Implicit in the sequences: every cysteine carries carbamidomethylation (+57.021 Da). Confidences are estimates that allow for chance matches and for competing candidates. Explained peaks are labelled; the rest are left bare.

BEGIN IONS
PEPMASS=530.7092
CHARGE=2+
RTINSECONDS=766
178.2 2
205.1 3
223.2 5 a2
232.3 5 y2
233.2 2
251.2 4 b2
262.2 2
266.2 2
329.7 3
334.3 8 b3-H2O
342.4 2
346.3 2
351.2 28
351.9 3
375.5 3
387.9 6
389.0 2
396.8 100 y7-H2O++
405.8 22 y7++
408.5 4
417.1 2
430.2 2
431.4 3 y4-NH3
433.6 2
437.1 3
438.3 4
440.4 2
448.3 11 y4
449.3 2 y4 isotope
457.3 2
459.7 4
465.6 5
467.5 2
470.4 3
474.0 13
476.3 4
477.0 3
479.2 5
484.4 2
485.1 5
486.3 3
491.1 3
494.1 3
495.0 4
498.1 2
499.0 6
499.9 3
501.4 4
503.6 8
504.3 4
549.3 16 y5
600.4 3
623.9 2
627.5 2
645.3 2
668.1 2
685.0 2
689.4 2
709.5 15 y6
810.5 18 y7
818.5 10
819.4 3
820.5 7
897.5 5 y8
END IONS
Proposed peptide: YSTCTSEGR
Certainty: 99%
Alternatives: none in contention
Theoretical neutral mass: 1059.4291 Da; Precursor error: -23.8 ppm; Backbone bonds with an ion: 6 of 8; Protein match: Matrix metalloproteinase-9 (MMP9, P14780); Protein positions: 358-366; Organism: Homo sapiens; Neutral mass: 1059.404 Da; Cleavage: one end was not made by the enzyme; Order not shown by the fragments: S6-E7, G8-R9

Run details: Material from Homo sapiens was analysed. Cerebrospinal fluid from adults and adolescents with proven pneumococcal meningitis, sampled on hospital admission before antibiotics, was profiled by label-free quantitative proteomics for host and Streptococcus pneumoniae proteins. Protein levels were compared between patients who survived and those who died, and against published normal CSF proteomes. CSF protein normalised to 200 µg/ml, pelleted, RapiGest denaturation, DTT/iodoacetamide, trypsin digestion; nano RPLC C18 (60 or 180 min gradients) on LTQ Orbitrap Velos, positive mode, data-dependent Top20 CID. Sample conditions: material: cerebrospinal fluid; clinical group: pneumococcal meningitis; time: hospital admission, before antibiotics. Proteins were proteolysed with trypsin. Spectra were acquired by CID fragmentation. Fragment masses are of low resolution, good to about 0.5 m/z.